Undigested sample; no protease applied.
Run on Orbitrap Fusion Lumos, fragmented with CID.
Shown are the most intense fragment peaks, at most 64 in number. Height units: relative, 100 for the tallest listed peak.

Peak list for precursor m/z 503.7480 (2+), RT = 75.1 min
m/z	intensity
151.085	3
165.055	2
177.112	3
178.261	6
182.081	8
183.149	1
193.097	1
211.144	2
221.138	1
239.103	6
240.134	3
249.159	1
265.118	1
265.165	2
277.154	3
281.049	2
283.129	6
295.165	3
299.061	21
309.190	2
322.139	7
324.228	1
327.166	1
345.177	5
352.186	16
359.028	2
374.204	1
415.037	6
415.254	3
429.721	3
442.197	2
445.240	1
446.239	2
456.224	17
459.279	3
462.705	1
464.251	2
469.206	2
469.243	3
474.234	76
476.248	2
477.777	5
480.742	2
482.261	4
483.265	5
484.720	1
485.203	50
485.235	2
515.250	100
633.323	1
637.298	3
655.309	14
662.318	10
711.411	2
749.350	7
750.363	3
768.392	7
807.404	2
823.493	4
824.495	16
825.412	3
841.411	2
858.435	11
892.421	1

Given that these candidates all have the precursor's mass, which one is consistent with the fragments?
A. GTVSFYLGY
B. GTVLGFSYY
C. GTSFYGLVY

A
Matching the b and y ions to the spectrum gives 10 for A, 3 for B and 2 for C.

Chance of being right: 0.99
Peak labels: y(4) at 515.250, b(5)-18 at 474.234, y(3) at 352.186, b(6) at 655.309, y(5) at 662.318, y(1) at 182.081, b(7) at 768.392, y(6) at 749.350, y(2) at 239.103, b(4) at 345.177, b(3)-18 at 240.134, b(6)-18 at 637.298, int YL at 277.154, b(8) at 825.412, b(8)-18 at 807.404, b(4)-18 at 327.166, int YL-28 at 249.159